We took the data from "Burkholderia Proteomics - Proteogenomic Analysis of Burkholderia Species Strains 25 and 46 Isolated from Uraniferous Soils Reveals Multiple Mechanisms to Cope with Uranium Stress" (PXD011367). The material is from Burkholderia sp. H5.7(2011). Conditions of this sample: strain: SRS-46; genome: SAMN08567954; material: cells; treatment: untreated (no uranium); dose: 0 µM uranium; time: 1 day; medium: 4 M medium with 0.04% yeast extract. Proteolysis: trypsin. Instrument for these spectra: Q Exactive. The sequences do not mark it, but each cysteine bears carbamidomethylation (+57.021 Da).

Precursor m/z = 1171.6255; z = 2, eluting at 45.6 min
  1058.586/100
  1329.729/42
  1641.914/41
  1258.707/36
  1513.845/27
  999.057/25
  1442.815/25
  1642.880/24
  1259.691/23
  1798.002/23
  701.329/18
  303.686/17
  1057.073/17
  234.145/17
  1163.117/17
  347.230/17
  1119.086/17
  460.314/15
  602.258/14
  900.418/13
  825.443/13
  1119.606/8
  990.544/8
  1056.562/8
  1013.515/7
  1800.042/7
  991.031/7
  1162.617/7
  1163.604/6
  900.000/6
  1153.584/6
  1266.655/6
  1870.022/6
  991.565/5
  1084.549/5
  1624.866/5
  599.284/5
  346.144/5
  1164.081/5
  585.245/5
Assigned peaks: 234.145 = y2 +SK, 347.230 = y3 +L, 460.314 = y4 +L, 1058.586 = y9, 1258.707 = y11 +SI, 1329.729 = y12 +A, 1442.815 = y13 +L, 1513.845 = y14 +A, 1641.914 = y15 +Q, 1798.002 = y17 +GV, 999.057 = y19^2 +QA, 1056.562 = y20^2 +D, 346.144 = b3 +VMD, 602.258 = b6 +QAG, 701.329 = b7 +V, 900.418 = b9 +QA, 1013.515 = b10 +L, 1084.549 = b11 +A, 1624.866 = b16, 990.544 = y19-NH3^2, 585.245 = b6-NH3, 1153.584 = b12-H2O, 1266.655 = b13-H2O, 1162.617 = p-H2O^2, 1163.117 = p-NH3^2, 1057.073 = y20^2 iso1
Ranked matches: {"VMDQAGVQALASIPSREELLSK": "99%"}
Formula: C100H172N28O34S; Calculated monoisotopic mass: 2341.2311 Da; Mass error: +2.3 ppm; Intensity explained: 77%; Bonds covered: 14 of 21; Observed mass: 2341.236 Da